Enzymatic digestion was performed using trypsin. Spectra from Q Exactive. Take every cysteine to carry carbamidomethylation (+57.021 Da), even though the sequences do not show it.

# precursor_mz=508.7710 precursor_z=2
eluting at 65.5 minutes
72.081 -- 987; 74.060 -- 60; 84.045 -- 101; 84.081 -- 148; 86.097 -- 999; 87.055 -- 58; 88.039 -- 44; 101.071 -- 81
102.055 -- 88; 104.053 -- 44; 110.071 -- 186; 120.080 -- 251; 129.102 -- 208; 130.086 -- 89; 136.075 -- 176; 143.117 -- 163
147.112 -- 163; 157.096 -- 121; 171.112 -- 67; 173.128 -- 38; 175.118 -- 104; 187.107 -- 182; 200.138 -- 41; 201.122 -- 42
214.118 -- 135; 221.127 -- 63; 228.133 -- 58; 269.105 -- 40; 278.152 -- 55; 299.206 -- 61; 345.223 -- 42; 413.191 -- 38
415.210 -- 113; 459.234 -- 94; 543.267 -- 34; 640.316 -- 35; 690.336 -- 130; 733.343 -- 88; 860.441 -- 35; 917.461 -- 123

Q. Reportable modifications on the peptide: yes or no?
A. Negative.

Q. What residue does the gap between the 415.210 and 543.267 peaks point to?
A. Observed difference: 128.057. Matching residue: glutamine (Q). Residue mass: 128.059.

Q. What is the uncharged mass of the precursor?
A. Mass (neutral) 1015.527 Da, computed as (m/z − 1.00728) × 2.

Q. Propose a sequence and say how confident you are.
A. VGGLFQHMK
Reliability: almost certain
Lower-ranked matches: nothing close

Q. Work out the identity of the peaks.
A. Imm-V (72.081); Imm-Q-17 (84.045); Imm-K-17 (84.081); Imm-L/I (86.097); Imm-Q (101.071); Imm-M (104.053); Imm-H (110.071); Imm-F (120.080); a2 (129.102); y1-17 (130.086); int. GL-28 (143.117); y1 (147.112); b2 (157.096); int. GL (171.112); b3 (214.118); int. GGL (228.133); int. HM (269.105); y2 (278.152); int. FQH (413.191); y3 (415.210); y8^2+ (459.234); y4 (543.267); y5 (690.336); y7 (860.441); y8 (917.461)

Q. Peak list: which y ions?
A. y1, y2, y3, y4, y5, y7 and y8.